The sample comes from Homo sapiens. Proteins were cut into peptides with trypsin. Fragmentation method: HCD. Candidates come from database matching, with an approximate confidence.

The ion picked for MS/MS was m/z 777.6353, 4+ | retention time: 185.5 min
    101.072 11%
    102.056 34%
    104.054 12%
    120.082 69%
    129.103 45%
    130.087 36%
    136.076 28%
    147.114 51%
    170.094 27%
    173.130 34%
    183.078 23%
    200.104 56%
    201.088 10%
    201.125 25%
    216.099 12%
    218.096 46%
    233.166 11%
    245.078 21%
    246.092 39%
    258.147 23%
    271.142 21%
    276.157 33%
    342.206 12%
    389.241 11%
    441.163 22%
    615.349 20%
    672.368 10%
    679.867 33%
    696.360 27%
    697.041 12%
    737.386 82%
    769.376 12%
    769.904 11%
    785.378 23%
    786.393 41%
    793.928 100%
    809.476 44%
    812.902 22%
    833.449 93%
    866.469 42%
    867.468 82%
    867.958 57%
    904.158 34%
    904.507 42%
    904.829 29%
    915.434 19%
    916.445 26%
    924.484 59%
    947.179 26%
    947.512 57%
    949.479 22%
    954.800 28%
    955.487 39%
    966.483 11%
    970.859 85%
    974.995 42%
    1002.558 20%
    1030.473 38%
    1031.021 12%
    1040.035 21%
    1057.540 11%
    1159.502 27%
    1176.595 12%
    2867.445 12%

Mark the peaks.
147.114 y1
276.157 y2
389.241 y3
615.349 y10++
679.867 y11++
737.386 y12++
793.928 y13++
867.468 y14++
924.484 y15++
974.995 y16++
954.800 y24+++
246.092 b2
786.393 b7
915.434 b8
1030.473 b9
1159.502 b10
129.103 y1-H2O
130.087 y1-NH3
258.147 y2-H2O
966.483 y16-NH3++
1031.021 y17-NH3++
769.376 b7-NH3
218.096 a2
216.099 internal TN
245.078 internal DE
101.072 Imm-Q
102.056 Imm-E
104.054 Imm-M
120.082 Imm-F

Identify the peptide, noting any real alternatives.
NMVRGLDEDETNFLDEVSRQQELIEK - confident

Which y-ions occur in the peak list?
y1, y2, y3, y10, y11, y12, y13, y14, y15, y16 and y24.